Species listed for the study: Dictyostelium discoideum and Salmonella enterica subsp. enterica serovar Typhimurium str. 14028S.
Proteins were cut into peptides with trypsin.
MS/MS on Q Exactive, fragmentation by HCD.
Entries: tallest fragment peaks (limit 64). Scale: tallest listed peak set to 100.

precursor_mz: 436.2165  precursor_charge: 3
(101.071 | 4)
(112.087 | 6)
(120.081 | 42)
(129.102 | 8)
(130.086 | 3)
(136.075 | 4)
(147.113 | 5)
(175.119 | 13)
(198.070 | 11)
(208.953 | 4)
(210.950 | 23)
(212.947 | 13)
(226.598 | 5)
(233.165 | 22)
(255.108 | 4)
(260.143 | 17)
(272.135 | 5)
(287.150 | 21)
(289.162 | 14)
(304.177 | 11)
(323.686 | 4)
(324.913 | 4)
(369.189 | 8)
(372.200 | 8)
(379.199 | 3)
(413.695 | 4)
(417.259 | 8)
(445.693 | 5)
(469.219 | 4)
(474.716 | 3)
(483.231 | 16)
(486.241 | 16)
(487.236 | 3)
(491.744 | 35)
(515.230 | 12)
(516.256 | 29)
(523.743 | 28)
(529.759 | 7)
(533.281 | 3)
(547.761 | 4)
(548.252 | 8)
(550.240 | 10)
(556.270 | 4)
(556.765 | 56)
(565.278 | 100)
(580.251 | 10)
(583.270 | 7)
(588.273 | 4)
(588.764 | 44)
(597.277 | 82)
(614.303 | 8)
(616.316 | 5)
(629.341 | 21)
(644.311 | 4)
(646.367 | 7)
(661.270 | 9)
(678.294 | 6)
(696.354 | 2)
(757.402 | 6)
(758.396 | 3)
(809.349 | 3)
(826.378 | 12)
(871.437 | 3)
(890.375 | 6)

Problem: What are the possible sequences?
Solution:
- LFRPDQNM(+15.99)NR - 99%

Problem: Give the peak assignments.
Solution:
* 175.119 = y1 +R
* 289.162 = y2 +N
* 550.240 = y4 +NM(+15.99)
* 678.294 = y5 +Q
* 890.375 = y7 +PD
* 445.693 = y7(2+)
* 523.743 = y8(2+) +R
* 597.277 = y9(2+) +F
* 417.259 = b3 +LFR
* 629.341 = b5 +PD
* 757.402 = b6 +Q
* 379.199 = b6(2+)
* 871.437 = b7 +N
* 272.135 = y2-17
* 372.200 = y3-64
* 486.241 = y4-64
* 614.303 = y5-64
* 661.270 = y5-17
* 826.378 = y7-64
* 413.695 = y7-64(2+)
* 491.744 = y8-64(2+)
* 515.230 = y8-17(2+)
* 565.278 = y9-64(2+)
* 588.273 = y9-18(2+)
* 588.764 = y9-17(2+)
* 233.165 = a2
* 369.189 = int. RPD
* 516.256 = int. FRPD
* 101.071 = imm. Q
* 112.087 = imm. R-17
* 120.081 = imm. F

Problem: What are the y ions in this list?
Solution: y1, y2, y4, y5, y7, y8 and y9.